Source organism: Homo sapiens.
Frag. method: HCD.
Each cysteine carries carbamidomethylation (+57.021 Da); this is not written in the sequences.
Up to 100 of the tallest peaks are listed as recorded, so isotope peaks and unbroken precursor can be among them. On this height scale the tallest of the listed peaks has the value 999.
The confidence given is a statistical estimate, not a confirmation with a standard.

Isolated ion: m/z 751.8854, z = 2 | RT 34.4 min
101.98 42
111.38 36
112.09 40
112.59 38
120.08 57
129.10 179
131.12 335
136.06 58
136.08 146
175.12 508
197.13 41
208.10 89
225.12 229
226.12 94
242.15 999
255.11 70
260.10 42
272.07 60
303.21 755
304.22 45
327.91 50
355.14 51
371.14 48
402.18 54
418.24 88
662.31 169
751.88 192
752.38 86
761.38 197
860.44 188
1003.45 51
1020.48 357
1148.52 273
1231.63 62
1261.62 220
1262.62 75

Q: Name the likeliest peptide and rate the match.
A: LQIQCVVEDDKVG (very likely, 90%)

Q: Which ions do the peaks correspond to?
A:
418.24 y4
662.31 y6
761.38 y7
860.44 y8
1020.48 y9
1148.52 y10
1261.62 y11
242.15 b2
1003.45 y9-NH3
225.12 b2-NH3
1262.62 y11 M+1

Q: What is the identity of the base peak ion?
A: At m/z 242.15: b2, corresponding to the first 2 residues (LQ), charge 1+.